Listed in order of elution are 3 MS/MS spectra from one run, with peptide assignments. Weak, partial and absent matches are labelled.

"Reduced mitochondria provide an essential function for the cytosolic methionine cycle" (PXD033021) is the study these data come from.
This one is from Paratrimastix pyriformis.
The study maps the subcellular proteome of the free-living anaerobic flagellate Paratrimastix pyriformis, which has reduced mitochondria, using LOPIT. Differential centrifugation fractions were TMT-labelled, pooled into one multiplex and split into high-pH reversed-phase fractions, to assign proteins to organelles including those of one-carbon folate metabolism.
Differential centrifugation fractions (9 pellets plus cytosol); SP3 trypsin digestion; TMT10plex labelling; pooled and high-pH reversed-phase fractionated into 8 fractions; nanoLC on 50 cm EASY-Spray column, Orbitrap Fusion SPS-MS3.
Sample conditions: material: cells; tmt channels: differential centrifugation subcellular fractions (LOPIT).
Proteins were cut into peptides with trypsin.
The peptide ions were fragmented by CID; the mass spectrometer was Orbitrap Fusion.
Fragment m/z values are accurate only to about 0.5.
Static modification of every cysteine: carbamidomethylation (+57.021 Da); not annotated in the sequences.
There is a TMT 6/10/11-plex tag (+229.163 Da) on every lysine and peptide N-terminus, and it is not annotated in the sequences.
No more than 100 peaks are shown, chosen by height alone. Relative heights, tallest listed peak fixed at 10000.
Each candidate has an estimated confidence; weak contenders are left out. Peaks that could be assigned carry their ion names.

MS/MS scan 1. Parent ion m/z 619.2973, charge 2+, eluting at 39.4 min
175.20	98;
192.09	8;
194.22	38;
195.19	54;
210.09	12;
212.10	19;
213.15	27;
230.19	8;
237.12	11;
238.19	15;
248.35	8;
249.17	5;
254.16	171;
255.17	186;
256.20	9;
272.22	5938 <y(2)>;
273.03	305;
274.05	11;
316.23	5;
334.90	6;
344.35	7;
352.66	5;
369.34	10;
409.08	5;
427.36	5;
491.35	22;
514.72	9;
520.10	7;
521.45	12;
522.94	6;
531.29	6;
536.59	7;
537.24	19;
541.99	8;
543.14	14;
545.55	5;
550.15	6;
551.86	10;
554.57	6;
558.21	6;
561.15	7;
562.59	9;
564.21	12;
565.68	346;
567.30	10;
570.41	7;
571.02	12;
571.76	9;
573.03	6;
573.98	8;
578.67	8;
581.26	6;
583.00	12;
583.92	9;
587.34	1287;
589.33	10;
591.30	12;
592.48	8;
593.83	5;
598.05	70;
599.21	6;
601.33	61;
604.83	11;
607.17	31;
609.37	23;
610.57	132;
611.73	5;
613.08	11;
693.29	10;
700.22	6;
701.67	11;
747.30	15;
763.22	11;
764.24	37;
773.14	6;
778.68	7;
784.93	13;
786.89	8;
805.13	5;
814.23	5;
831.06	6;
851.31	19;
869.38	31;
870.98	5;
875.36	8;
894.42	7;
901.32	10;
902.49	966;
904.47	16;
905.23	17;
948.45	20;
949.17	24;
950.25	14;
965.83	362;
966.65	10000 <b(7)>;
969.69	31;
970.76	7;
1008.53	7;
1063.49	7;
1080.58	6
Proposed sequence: NMM(ox)AASDPR
ID confidence: 50%
Close rivals: NM(ox)MAASDPR, 40%
Positional isomers that this scan does not fully resolve.

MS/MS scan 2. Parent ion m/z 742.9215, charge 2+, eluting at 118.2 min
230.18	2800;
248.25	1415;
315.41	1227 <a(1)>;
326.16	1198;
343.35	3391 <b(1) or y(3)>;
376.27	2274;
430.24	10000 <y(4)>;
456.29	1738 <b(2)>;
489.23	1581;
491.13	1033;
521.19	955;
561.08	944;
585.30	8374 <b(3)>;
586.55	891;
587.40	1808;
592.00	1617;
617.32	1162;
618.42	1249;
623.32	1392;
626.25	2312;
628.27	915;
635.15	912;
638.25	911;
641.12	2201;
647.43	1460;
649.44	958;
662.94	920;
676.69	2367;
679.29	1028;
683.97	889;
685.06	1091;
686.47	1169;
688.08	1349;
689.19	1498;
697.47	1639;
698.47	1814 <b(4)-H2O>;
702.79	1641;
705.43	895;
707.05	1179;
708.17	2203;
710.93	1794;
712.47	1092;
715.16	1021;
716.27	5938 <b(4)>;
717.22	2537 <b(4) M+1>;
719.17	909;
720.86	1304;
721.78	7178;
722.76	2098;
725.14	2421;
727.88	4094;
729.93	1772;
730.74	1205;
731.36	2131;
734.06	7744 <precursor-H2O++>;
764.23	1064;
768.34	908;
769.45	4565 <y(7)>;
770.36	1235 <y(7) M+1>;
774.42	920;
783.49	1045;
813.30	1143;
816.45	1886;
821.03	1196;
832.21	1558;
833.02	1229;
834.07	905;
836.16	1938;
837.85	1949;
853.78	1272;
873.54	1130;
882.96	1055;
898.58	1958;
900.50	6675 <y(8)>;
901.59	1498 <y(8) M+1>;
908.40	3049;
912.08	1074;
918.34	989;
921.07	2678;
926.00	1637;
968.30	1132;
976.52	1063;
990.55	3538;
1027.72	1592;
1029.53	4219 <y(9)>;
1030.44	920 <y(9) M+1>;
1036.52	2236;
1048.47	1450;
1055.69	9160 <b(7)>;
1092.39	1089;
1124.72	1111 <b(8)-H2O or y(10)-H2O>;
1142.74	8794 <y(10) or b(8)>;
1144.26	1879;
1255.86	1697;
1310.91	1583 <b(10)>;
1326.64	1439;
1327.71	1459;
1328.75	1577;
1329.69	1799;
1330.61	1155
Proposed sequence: LLEMPLESPAR
ID confidence: 99%

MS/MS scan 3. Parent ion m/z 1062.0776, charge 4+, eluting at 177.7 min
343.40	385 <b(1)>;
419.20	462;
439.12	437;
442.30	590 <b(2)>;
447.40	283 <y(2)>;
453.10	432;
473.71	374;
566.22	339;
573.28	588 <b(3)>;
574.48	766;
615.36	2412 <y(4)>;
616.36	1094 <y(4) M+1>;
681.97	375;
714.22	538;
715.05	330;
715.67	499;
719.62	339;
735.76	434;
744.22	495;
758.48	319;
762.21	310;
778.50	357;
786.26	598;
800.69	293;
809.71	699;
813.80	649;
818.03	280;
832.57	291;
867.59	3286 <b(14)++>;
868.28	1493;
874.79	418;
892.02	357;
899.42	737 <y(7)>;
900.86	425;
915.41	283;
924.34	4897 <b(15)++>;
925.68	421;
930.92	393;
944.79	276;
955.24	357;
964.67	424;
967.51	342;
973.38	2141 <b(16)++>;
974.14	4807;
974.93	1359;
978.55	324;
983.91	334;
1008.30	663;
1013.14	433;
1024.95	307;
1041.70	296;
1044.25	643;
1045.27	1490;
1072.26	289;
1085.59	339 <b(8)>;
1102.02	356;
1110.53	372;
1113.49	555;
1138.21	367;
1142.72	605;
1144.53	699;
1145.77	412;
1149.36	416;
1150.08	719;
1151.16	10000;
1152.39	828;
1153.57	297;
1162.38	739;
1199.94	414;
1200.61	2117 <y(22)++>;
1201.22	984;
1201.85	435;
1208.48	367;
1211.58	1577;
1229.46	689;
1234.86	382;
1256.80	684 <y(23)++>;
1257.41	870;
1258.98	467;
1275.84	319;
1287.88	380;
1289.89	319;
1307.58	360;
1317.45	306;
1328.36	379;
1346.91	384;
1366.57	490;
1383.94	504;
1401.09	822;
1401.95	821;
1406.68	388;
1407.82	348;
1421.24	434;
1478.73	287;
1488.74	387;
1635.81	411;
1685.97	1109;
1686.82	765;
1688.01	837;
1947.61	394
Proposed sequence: LVMPSNDVSDLSM(ox)VLVPTPTYGEIAGTLTVNAVPAAK
ID confidence: 90%